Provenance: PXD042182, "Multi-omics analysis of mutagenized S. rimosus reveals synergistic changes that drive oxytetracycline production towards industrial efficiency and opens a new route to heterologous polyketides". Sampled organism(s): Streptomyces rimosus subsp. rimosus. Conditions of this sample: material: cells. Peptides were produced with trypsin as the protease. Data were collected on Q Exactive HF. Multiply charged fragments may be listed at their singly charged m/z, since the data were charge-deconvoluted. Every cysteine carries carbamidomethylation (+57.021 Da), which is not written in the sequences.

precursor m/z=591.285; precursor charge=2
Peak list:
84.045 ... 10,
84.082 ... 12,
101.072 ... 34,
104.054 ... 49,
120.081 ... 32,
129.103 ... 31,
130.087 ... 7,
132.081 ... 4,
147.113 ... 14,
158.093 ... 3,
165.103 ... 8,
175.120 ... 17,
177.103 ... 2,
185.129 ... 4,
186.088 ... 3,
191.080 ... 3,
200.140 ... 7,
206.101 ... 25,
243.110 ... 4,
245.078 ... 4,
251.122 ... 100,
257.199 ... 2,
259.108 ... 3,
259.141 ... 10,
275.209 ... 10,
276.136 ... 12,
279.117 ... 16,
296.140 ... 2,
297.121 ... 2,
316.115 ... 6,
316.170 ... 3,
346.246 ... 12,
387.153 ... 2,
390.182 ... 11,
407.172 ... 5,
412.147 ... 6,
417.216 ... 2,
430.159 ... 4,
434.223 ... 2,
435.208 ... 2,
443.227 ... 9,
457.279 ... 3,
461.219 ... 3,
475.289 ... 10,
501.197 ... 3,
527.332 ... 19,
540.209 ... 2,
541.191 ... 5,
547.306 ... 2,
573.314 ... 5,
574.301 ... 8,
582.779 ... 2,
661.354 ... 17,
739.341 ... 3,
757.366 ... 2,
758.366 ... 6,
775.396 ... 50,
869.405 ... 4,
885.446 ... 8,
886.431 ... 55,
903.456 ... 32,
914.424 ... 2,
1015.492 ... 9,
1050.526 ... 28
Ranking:
1. MFQNADEAKK (near certain)
PTMs: none; Monoisotopic mass: 1180.5547 Da; Intensity explained: 78%; Backbone bonds with an ion: 8 of 9; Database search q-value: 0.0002; Protein's organism: Streptomyces rimosus; Precursor neutral mass: 1180.555 Da
What each peak is: [(147.11, "y1"), (275.21, "y2"), (346.25, "y3"), (475.29, "y4"), (661.35, "y6"), (775.40, "y7"), (903.46, "y8"), (1050.53, "y9"), (279.12, "b2"), (407.17, "b3"), (129.10, "y1-H2O"), (130.09, "y1-NH3"), (257.20, "y2-H2O"), (457.28, "y4-H2O"), (758.37, "y7-NH3"), (885.45, "y8-H2O"), (886.43, "y8-NH3"), (443.23, "y8-H2O^2+"), (251.12, "a2"), (582.78, "precursor-NH3^2+"), (158.09, "internal NA-CO"), (186.09, "internal NA"), (200.14, "internal AK"), (243.11, "internal QN"), (245.08, "internal DE"), (276.14, "internal FQ"), (316.12, "internal ADE"), (387.15, "internal ADEA"), (430.16, "internal NADE"), (461.22, "internal FQNA"), (84.05, "imm. E-H2O"), (84.08, "imm. K-NH3"), (101.07, "imm. Q"), (104.05, "imm. M"), (120.08, "imm. F")]